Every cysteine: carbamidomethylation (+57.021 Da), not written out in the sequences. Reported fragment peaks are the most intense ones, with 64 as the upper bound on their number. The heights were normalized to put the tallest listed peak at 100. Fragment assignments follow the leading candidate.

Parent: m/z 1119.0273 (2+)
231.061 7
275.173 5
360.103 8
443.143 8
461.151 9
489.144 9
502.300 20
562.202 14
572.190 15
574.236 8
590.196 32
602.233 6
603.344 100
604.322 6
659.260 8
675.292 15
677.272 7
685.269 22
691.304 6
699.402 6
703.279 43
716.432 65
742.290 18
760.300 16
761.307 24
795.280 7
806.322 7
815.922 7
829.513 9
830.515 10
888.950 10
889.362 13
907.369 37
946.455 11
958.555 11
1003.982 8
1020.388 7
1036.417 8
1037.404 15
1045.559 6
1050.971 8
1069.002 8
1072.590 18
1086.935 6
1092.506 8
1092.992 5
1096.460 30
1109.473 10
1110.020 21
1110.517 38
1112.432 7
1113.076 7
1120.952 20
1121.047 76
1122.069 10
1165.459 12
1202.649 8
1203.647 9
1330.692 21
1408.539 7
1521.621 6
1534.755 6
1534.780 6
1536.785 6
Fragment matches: none made
Rank 1: no peptide assigned
Precursor neutral mass: 2236.040 Da

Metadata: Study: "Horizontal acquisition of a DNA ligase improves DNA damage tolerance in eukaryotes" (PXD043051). In terms of species, the sample is from Adineta vaga. Experimental condition: material: whole animal soluble protein extract. Digestion enzyme: trypsin. Instrument = timsTOF Pro.